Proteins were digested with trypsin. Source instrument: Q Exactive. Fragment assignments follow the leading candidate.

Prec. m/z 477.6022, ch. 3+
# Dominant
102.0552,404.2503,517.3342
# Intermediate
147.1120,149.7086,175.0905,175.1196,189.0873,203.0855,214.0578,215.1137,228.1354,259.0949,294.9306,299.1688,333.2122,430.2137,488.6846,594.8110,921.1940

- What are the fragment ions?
  Imm-E (102.0552), y1 (147.1120), a2 (175.0905), b2 (203.0855), internal LN (228.1354), internal EE (259.0949), internal ALN (299.1688), y3 (333.2122), y4 (404.2503), b4 (430.2137), y5 (517.3342)

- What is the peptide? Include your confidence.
  MALNIEEIIASVK 99%

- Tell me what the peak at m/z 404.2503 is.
  You are looking at y4 at m/z 404.2503, which corresponds to the last 4 residues (ASVK), charge 1+.

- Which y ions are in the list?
  y1, y3, y4 and y5.